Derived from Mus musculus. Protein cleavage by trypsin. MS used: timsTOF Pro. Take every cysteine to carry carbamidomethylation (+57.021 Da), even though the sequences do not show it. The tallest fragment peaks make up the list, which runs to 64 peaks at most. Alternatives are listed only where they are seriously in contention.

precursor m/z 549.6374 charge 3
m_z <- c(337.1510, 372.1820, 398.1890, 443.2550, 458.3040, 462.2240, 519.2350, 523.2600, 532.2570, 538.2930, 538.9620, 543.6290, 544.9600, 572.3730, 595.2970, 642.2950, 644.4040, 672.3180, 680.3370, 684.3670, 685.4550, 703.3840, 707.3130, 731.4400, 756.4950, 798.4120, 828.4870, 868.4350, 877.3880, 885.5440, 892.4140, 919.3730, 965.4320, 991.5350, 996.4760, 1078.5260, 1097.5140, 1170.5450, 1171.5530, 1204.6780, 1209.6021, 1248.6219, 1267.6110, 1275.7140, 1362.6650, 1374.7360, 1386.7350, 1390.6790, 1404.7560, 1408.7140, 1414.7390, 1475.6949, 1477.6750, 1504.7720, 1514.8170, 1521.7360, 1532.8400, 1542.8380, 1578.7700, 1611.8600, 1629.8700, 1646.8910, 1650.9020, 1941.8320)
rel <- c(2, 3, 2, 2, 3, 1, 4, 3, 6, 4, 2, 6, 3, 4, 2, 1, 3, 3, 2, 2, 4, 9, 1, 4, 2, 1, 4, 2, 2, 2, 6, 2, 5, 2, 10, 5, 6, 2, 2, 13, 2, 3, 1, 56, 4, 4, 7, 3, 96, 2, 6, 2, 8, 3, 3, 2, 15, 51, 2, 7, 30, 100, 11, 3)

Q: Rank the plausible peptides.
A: NKEAGRYPSSVLLGR
ID confidence: firm

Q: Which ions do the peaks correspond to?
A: b3 (372.1820); y4 (458.3040); p-H2O+++ (543.6290); b11++ (595.2970); y6 (644.4040); y7 (731.4400); y8 (828.4870); y9 (991.5350); b11-H2O (1171.5530); y11 (1204.6780); y12 (1275.7140); y13-H2O (1386.7350); y13 (1404.7560); y14-H2O (1514.8170); y14 (1532.8400); p (1646.8910)